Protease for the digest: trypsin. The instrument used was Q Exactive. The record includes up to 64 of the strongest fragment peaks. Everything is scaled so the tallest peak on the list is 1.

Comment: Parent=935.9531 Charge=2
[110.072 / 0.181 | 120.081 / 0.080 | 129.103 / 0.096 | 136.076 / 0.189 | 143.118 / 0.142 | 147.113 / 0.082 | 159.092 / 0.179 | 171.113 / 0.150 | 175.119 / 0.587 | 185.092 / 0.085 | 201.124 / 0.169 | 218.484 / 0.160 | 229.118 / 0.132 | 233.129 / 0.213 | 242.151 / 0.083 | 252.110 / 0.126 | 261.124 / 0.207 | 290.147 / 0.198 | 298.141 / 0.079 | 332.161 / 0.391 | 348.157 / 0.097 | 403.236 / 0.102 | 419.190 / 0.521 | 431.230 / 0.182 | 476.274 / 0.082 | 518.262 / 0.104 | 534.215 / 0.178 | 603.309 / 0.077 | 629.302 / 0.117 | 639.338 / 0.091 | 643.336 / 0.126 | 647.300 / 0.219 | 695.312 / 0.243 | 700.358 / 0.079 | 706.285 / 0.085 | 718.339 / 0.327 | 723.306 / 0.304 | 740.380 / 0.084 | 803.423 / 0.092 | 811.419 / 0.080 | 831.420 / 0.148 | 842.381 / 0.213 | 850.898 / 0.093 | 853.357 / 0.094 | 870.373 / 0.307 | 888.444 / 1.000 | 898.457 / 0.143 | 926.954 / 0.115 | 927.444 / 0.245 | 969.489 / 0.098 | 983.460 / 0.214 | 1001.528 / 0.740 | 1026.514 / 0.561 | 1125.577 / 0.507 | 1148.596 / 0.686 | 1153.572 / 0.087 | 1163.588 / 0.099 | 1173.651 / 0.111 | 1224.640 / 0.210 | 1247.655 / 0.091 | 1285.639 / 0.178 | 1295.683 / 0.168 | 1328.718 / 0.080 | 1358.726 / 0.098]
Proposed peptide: GLADDNHFIGLAIDEDR
Probability: 0.99
Competing matches: none close
Modifications: none; Elemental formula: C80H123N23O29; Precursor mass error: +3.2 ppm; Explained intensity: 58%; Bonds covered: 14 of 16; Measured neutral mass: 1869.892 Da; Order taken from the database: G1-L2
Marked peaks:
| m/z | ion |
|---|---|
| 110.072 | H immonium |
| 120.081 | F immonium |
| 143.118 | a2 |
| 171.113 | b2 |
| 175.119 | y1 |
| 242.151 | b3 |
| 252.110 | int. NH |
| 290.147 | y2 |
| 419.190 | y3 |
| 534.215 | y4 |
| 643.336 | y11^2 |
| 647.300 | y5 |
| 695.312 | a7 |
| 700.358 | y12^2 |
| 706.285 | b7-NH3 |
| 718.339 | y6 |
| 723.306 | b7 |
| 831.420 | y7 |
| 842.381 | y15-NH3^2 |
| 850.898 | y15^2 |
| 853.357 | b8-NH3 |
| 870.373 | b8 |
| 888.444 | y8 |
| 926.954 | p-H2O^2 |
| 927.444 | p-NH3^2 |
| 983.460 | b9 |
| 1001.528 | y9 |
| 1148.596 | y10 |
| 1153.572 | b11 |
Another precursor seems to contribute: EVSPYAVVGASATYDLTK, charge 2, m/z 935.98; its peaks: y1 147.113, b2 229.118, y4 476.274, y5 639.338, y6 740.380, y7 811.419, y8 898.457, y9 969.489, y10 1026.514, y11 1125.577, y13 1295.683